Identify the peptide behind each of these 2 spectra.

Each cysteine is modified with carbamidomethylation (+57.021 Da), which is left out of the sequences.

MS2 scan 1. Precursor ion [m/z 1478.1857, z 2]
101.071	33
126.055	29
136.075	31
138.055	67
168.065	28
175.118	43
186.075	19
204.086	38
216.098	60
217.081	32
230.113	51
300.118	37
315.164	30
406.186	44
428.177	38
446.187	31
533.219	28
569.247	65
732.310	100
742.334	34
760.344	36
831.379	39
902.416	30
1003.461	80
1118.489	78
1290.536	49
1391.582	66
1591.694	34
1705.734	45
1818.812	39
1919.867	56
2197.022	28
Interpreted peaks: 101.07 (immonium Q) | 136.08 (immonium Y) | 175.12 (y1+) | 217.08 (b2+) | 406.19 (y3+) | 569.25 (y4+) | 732.31 (y5+) | 831.38 (y6+) | 902.42 (y7+) | 1003.46 (y8+) | 1118.49 (y9+)
Proposed sequence: DTSKDQFSLQLSSVTAEDTAVYYCAR
Probability correct: 0.90
Molecular formula: C126H195N33O47S | Monoisotopic mass: 2954.3604 Da | Precursor mass error: -1.2 ppm | Matched intensity: 41% | Source protein: Ig-like domain-containing protein (H9GZQ3) | Protein positions: 74-99 | Order not shown by the fragments: D1-T2, S3-E17, C24-A25

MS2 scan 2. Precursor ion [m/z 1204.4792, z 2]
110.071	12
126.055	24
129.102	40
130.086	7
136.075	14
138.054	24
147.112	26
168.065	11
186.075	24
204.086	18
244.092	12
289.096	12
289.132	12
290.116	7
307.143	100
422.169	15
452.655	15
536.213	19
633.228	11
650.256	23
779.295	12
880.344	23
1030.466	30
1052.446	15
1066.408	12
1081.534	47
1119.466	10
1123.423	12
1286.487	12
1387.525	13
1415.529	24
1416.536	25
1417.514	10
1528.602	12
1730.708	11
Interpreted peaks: 129.10 (y1-H2O+) | 130.09 (y1-NH3+) | 136.08 (immonium Y) | 147.11 (y1+) | 244.09 (int(EN)) | 289.10 (b2+) | 289.13 (y2-H2O+) | 290.12 (y2-NH3+) | 307.14 (y2+) | 422.17 (y3+) | 536.21 (y4+) | 633.23 (y5-NH3+) | 650.26 (y5+) | 779.30 (y6+) | 880.34 (y7+) | 1066.41 (b9+) | 1123.42 (b10+) | 1286.49 (b11+) | 1387.53 (a12+) | 1415.53 (b12+) | 1416.54 (b12+ 13C) | 1528.60 (b13+)
Proposed sequence: CQRESSCGTGYELTENNDCK
Probability correct: 0.99
Molecular formula: C92H146N30O40S3 | Monoisotopic mass: 2406.9475 Da | Precursor mass error: -1.5 ppm | Matched intensity: 64% | Source protein: Fibulin-1 (FBLN1, A0A3Q2GXX5) | Protein positions: 244-263 | Order not shown by the fragments: C1-Q2, R3-T9

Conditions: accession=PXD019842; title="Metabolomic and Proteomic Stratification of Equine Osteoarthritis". The sample was taken from Equus caballus. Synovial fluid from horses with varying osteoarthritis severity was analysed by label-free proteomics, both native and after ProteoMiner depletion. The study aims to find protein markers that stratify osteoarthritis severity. Conditions of this sample: material: synovial fluid; extract: ProteoMiner depleted. Proteins were digested with trypsin. The spectra were recorded on Q Exactive.